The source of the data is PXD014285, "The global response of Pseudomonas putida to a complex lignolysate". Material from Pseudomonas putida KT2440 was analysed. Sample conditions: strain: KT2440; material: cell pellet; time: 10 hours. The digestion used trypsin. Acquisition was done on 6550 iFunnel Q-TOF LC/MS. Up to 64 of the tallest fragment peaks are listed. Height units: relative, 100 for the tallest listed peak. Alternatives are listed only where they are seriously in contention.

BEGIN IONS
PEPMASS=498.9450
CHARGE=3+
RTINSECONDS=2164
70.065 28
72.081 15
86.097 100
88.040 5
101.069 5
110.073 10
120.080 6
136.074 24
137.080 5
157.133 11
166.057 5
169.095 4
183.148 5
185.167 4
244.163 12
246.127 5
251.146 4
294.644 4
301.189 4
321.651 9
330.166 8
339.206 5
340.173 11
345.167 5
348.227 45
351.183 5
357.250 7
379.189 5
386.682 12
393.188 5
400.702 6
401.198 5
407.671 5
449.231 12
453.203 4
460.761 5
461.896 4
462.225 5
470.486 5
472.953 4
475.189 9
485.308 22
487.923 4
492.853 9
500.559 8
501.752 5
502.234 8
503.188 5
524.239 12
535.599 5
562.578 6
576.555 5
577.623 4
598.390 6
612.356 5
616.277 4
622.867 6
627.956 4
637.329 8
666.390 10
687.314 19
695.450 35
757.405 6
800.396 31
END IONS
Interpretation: YSDHIALPIQLPK (very strong)
Calculated monoisotopic mass: 1493.8242 Da
Precursor error: -7.4 ppm
Matched intensity: 59%
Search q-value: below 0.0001
Ions assigned:
  86.10 immonium L/I
  348.23 y6²⁺
  695.45 y6
  800.40 b7
  70.07 immonium P
  136.07 immonium Y
  485.31 y4
  687.31 b6
  244.16 y2
  449.23 b8²⁺
  110.07 immonium H
  666.39 y12²⁺
  357.25 y3
  622.87 y11²⁺
  400.70 b7²⁺
  598.39 y5
  503.19 b4
  339.21 internal PIQ
  88.04 immonium D
  616.28 b5